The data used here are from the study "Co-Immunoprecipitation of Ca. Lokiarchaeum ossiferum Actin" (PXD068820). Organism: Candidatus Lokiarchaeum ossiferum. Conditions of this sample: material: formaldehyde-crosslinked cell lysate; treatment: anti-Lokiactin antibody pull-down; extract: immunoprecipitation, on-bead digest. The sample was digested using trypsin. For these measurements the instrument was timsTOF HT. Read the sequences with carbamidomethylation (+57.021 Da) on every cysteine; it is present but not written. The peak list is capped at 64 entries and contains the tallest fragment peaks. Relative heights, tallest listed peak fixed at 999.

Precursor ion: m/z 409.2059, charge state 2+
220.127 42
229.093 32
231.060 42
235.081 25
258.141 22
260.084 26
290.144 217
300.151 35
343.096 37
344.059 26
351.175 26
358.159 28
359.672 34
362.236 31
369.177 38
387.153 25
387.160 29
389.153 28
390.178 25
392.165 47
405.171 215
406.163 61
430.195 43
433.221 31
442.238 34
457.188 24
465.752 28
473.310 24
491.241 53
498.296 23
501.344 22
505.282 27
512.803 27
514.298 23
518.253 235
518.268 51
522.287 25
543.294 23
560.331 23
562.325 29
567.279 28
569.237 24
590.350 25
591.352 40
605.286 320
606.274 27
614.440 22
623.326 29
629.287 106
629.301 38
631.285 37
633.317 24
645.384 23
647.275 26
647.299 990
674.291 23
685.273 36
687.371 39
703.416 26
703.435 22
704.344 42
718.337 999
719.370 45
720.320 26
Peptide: VAEIDDR
Confidence: firm
Modifications: none
Species: Candidatus Lokiarchaeum
Peak identities: 718.34 y6 | 647.30 y5 | 518.25 y4 | 290.14 y2 | 405.17 y3 | 629.29 y5-H2O | 231.06 int DD | 300.15 b3 | 359.67 y6^2+ | 387.16 y3-H2O | 358.16 int EID